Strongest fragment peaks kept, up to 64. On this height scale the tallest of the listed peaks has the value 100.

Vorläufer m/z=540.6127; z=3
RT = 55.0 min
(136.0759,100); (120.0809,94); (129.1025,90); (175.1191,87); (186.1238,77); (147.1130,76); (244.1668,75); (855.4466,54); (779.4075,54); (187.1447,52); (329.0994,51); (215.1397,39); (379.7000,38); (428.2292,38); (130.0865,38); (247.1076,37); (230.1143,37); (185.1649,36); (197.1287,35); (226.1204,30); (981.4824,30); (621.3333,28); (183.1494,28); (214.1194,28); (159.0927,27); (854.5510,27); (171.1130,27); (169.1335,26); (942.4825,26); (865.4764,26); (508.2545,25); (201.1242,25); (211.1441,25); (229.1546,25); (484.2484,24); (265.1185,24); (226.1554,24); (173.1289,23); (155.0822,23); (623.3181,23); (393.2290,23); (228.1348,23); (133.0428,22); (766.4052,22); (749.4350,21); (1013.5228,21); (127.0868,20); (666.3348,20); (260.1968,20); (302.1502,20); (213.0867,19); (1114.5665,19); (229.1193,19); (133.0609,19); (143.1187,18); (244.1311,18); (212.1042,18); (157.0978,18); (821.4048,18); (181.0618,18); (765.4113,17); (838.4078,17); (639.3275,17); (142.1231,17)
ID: LTQYTASPHIDAFR
Estimated confidence: confident
Elemental formula: C73H110N20O22
Mass error: +3.6 ppm
Share of listed intensity explained: 34%
Bond coverage: 11 of 13
Neutral mass: 1618.816 Da
Order not shown by the fragments: L1-T2, A12-F13
Matched peaks: 120.0809 [F immonium], 136.0759 [Y immonium], 175.1191 [y1], 187.1447 [a2], 197.1287 [b2-H2O], 215.1397 [b2], 379.7000 [y6^2], 393.2290 [y3], 428.2292 [y7^2], 508.2545 [y4], 621.3333 [y5], 639.3275 [y11^2], 855.4466 [y7], 942.4825 [y8], 981.4824 [b9-H2O], 1013.5228 [y9], 1114.5665 [y10]

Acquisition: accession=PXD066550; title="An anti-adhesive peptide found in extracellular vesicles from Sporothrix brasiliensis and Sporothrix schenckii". Origin (species): Sporothrix sp. EVs lyophilized, bead-lysed in 8 M urea, reduced (DTT), alkylated (iodoacetamide), trypsin-digested, stage-tip desalted; nanoLC C18 90-min gradient on Orbitrap Exploris 480, DDA with HCD. The enzyme used for digestion was trypsin. Instrument = Orbitrap Exploris 480; fragmentation = HCD.